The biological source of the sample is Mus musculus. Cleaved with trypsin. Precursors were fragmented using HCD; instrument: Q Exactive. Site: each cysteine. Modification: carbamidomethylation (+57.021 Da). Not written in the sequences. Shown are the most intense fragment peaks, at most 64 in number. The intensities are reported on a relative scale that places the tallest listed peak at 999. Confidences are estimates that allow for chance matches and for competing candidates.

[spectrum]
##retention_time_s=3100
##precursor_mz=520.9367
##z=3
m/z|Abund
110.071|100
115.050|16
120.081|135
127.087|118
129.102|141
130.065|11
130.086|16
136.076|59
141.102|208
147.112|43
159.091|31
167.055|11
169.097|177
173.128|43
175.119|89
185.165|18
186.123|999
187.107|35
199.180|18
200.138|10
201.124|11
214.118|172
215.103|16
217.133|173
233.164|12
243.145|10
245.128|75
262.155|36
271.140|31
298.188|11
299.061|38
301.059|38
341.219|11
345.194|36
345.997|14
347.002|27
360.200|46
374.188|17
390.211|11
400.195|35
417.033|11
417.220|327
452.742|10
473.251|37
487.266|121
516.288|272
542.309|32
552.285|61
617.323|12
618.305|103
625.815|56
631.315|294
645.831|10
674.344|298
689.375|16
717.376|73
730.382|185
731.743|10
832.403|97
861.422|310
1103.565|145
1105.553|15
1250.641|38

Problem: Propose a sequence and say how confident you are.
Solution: {"NVPFK[GG]MVDVGGQR": "99%"}

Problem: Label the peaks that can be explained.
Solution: 186.123 = a2 | 417.220 = y4 | 861.422 = y8 | 674.344 = y11++ | 631.315 = y6 | 516.288 = y5 | 730.382 = y7 | 217.133 = PF-CO internal | 214.118 = b2 | 1103.565 = y9 | 120.081 = imm(F) | 487.266 = PFK[GG] internal | 618.305 = PFK[GG]M internal | 832.403 = PFK[GG]MVD internal | 175.119 = y1 | 245.128 = PF internal | 717.376 = PFK[GG]MV internal | 552.285 = y9++ | 625.815 = y10++ | 360.200 = y3 | 473.251 = K[GG]MV internal | 187.107 = VD-CO internal | 400.195 = y4-NH3 | 374.188 = K[GG]M internal | 115.050 = GG internal | 215.103 = VD internal | 390.211 = FK[GG] internal

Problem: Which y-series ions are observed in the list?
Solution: y1, y3, y4, y5, y6, y7, y8, y9, y10 and y11.

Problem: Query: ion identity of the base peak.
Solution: m/z 186.123 represents a2, namely the first 2 residues (NV), charge 1+, minus CO.

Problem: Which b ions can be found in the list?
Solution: b2.

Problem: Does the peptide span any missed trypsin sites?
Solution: No, none.